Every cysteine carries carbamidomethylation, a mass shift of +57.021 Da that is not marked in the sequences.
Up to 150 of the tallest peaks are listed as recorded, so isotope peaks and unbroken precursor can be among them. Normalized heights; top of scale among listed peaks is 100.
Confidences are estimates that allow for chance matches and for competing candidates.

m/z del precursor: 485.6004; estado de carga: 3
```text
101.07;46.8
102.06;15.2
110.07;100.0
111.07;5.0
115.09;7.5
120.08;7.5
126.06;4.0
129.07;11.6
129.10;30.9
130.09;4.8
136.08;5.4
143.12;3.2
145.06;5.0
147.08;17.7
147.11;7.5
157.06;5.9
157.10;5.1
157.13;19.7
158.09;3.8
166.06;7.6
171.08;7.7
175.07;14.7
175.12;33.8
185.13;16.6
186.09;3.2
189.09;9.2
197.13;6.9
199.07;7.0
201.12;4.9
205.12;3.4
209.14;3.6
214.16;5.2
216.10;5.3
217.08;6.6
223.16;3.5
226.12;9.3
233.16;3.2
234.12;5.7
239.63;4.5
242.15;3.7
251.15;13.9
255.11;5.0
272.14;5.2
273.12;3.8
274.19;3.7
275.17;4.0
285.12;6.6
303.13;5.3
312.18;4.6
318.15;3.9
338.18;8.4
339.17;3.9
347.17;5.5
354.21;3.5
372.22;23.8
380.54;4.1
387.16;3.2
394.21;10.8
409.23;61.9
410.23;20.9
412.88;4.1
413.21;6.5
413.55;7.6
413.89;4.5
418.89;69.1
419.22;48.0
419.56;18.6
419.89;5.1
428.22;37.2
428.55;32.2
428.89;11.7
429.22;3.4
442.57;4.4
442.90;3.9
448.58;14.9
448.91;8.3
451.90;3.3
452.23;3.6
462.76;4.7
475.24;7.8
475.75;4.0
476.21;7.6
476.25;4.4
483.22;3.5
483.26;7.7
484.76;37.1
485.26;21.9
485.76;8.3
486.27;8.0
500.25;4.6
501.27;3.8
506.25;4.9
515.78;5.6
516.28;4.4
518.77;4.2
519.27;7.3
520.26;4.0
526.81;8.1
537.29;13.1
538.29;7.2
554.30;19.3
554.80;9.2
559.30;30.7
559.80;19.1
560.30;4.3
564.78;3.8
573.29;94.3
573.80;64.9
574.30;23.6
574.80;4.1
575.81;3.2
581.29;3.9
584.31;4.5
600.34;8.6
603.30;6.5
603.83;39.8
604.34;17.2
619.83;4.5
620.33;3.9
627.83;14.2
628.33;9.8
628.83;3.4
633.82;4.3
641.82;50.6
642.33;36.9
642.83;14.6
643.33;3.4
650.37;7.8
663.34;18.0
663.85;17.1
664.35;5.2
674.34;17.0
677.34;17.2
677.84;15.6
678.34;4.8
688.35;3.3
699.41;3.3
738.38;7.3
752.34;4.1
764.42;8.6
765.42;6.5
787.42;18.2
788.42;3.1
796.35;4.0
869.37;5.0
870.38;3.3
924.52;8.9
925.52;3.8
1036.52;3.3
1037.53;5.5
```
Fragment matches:
y1 +K	147.11
y2 +Q	275.17
y3 +P	372.22
y4 +E	501.27
y5 +V	600.34
y6 +V	699.41
y8 +PQ	924.52
y8++	462.76
y9++ +K	526.81
b2 +ES	217.08
y1-H2O	129.10
y1-NH3	130.09
y3-H2O	354.21
y4-H2O	483.26
b2-H2O	199.07
b7-H2O	738.38
a1	102.06
a2	189.09
imm Q	101.07
y8 isotope	925.52
Peptide: ESSVKPQVVEPQK - 90%
Modifications: none
Intensity explained: 12%
Bonds covered: 9 of 12
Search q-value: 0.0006
Protein match: Protein THEMIS2 (Themis2, Q91YX0)
Protein positions: 573-585
Organism: Mus musculus
Observed mass: 1453.779 Da
Order not fixed by the main ion series: E1-S2, S3-V4, P6-Q7
Probably co-isolated: SSQISGQNLQPHR (3+, m/z 484.58): b2 175.07, y1 175.12, b3 303.13, y2 312.18, y3 409.23, y4 537.29, y5 650.37, y6 764.42

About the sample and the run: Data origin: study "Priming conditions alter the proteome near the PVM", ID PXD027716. The sample is from Mus musculus. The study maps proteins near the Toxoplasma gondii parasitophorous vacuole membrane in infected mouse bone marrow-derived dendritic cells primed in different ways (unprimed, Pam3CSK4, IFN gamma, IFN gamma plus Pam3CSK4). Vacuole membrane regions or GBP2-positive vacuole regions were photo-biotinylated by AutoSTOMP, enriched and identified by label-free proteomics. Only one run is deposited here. Conditions of this sample: strain: T. gondii ME49 expressing GFP and luciferase; material: bone marrow-derived dendritic cells; treatment: Toxoplasma gondii infection; time: 2 h post-infection. Enzyme used for proteolysis: trypsin. Fragmentation by HCD; spectra measured on Q Exactive HF.